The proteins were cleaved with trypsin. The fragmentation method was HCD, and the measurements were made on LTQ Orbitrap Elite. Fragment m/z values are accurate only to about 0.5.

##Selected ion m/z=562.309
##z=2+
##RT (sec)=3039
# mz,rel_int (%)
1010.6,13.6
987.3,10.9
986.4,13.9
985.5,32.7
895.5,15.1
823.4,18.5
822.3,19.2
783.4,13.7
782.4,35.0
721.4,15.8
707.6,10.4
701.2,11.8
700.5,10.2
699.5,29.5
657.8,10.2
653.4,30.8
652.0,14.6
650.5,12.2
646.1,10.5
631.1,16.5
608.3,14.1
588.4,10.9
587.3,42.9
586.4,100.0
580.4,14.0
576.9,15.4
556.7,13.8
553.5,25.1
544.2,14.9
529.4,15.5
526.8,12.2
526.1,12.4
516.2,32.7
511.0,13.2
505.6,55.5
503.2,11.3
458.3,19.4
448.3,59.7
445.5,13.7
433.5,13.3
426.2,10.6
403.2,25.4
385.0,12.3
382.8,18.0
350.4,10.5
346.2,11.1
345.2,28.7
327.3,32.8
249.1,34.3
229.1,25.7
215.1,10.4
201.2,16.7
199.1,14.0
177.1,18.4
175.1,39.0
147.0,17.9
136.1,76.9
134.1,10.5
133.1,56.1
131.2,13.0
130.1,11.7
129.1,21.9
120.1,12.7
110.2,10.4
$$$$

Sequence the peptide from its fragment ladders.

The neutral mass is 1122.603 Da for the 2+ precursor at m/z 562.309.

y ladder as read from the C-terminus, with water plus a proton (19.018) as the base:
y1 175.1: +156.1 = R
y3 403.2: +228.1 = a gap, perhaps D + L/I, or E + V, or M + P, or N + N
y4 516.2: +113.0 = L/I
y5 653.4: +137.2 = H
y6 782.4: +129.0 = E
y7 895.5: +113.1 = L/I
y8 1010.6: +115.1 = D
Last y -> MH+ (whole peptide): 113.0 = L/I

b ions read from the N-terminal end; the starting point is a proton (1.007):
b2 229.1: +228.1 = a gap, perhaps D + L/I, or E + V, or M + P, or N + N
b(n) 608.3: +379.2 = residues not identified by this step
b(n) 721.4: +113.1 = L/I
From: last b ion; to: whole peptide (MH+ - H2O); difference: 384.2 = residues not identified by this step

Combined: LDLEHL<228.1>R. These steps give only the mass of each gap. I and L are not distinguished.

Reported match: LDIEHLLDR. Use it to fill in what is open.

228.1 = LD (calculated 228.111)
The peptide's calculated mass is 1122.603 Da.

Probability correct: 0.99
Peak identities:
110.2,imm H
175.1,y1
201.2,a2
229.1,b2
327.3,y5++
403.2,y3
448.3,y7++
505.6,y8++
516.2,y4
553.5,precursor-H2O++
608.3,b5
653.4,y5
721.4,b6
782.4,y6
783.4,y6 isotope
895.5,y7
1010.6,y8